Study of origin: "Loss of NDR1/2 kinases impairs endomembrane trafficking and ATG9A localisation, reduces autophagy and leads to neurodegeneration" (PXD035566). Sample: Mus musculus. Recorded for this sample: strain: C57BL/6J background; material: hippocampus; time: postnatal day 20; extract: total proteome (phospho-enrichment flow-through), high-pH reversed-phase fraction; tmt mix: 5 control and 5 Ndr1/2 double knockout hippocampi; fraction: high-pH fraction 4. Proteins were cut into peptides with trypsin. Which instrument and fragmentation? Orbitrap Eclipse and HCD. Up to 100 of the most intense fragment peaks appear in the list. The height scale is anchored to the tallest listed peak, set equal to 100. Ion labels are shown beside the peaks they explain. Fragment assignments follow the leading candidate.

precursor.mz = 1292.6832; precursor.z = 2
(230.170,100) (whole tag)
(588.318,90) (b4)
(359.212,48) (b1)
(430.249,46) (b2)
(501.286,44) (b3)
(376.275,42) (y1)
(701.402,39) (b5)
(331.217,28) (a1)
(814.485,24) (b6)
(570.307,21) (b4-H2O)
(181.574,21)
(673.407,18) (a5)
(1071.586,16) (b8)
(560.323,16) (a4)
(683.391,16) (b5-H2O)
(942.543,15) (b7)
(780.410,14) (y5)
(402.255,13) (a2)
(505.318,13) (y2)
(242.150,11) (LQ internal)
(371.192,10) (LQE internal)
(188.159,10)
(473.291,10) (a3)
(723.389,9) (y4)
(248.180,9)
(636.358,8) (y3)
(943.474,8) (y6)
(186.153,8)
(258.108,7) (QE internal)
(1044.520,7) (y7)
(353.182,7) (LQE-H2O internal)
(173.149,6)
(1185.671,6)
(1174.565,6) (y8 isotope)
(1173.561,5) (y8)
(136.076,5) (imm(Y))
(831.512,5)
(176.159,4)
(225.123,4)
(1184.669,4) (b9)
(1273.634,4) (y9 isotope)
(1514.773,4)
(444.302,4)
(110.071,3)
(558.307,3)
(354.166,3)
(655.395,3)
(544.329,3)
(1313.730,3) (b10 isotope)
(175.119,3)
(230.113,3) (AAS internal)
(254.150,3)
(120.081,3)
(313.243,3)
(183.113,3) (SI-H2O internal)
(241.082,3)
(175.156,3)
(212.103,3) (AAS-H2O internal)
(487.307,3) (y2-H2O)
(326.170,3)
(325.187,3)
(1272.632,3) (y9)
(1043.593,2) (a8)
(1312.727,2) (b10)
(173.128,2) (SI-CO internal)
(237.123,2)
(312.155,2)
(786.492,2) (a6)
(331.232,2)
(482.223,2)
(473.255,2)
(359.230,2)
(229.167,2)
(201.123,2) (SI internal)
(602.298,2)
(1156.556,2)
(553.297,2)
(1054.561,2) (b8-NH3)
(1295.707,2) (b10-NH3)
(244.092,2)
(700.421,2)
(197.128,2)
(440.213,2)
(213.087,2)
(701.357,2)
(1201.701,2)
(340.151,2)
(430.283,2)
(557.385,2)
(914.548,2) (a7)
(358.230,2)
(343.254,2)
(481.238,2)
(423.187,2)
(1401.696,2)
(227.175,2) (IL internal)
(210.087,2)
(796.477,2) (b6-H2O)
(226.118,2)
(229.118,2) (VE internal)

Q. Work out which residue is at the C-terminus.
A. Residue: lysine (K).

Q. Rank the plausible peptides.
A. [+229.1629]-EAASILQELQVETYGSMEK[+229.1629], probability 0.99

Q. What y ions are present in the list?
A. y1, y2, y3, y4, y5, y6, y7, y8 and y9.

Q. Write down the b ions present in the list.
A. b1, b2, b3, b4, b5, b6, b7, b8, b9 and b10.

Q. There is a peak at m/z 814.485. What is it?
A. The ion b6 gives the peak at m/z 814.485; it corresponds to the first 6 residues (EAASIL), charge 1+.